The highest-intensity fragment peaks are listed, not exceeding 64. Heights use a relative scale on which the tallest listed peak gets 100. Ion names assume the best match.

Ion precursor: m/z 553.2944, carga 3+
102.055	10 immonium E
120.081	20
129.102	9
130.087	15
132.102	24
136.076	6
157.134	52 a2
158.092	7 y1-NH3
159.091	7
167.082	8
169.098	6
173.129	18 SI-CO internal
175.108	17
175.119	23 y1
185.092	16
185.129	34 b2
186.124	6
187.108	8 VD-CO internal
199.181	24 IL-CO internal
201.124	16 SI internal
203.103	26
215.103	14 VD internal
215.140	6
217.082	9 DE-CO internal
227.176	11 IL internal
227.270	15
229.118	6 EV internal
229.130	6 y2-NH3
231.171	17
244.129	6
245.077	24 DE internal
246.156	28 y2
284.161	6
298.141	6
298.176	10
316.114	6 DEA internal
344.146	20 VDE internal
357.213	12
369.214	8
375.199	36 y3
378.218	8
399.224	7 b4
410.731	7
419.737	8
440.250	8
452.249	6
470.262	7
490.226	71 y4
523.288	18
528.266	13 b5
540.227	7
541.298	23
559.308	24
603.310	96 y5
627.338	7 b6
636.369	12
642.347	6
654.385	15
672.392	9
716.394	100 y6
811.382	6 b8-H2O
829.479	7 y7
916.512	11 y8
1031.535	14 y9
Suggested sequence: ALVDEVDSILIDEAR [0.99]
Modified residues: none; Molecular formula: C71H120N18O27; Monoisotopic mass: 1656.8570 Da; Precursor error: +2.6 ppm; Explained intensity: 63%; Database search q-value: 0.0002; Cleavage: one end was not made by the enzyme; Order not shown by the fragments: A1-L2, V3-D4

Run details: The peptides come from proteins digested with trypsin. Note that fragmentation was by HCD.